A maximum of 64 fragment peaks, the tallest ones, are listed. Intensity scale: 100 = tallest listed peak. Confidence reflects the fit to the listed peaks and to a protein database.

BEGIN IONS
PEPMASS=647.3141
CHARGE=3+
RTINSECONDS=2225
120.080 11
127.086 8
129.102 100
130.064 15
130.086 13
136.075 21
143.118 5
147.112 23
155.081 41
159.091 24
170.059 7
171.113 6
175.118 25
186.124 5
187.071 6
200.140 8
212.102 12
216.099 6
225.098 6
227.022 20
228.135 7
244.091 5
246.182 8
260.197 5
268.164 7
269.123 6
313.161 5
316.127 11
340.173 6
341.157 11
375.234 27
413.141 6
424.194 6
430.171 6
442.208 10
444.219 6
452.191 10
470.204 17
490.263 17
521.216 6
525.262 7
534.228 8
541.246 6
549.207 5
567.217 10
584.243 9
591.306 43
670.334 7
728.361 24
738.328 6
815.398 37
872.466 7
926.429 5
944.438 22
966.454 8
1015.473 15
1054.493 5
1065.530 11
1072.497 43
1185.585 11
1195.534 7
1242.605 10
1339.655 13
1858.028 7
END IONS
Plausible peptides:
#1 [Carbamyl]-KWENPGLGAESHTDSLR: high
Mods: carbamylation on the N-terminus
Theoretical neutral mass: 1938.9184 Da
Explained intensity: 59%
Species: Homo sapiens
Precursor neutral mass: 1938.920 Da
Stretches of unproven order: K1-N4, S15-L16
Identified fragments: 175.118 y(1), 375.234 y(3), 490.263 y(4), 591.306 y(5), 728.361 y(6), 815.398 y(7), 944.438 y(8), 1015.473 y(9), 1072.497 y(10), 1185.585 y(11), 1242.605 y(12), 1339.655 y(13), 670.334 y(13)²⁺, 926.429 y(8)-H2O, 1054.493 y(10)-H2O, 340.173 b(2)-H2O, 341.157 b(2)-NH3, 470.204 b(3)-NH3, 584.243 b(4)-NH3, 1195.534 b(11)-NH3, 127.086 internal-PG-CO, 143.118 internal-GL-CO, 155.081 internal-PG, 171.113 internal-GL, 212.102 internal-NP, 216.099 internal-EN-CO, 225.098 internal-SH, 228.135 internal-GLG, 244.091 internal-EN, 268.164 internal-PGL, 269.123 internal-NPG, 316.127 internal-WE, 430.171 internal-WEN, 525.262 internal-PGLGAE, 159.091 imm(W)

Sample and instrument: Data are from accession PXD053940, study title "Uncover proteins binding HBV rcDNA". The sample comes from Homo sapiens. Sample details: strain: HepG2-NTCP-K7; material: cell extract; time: 5 min; extract: streptavidin bead pull-down, urea elution. Proteolysis was carried out with trypsin. Tandem mass spectra were obtained on Orbitrap Exploris 480 by means of HCD fragmentation.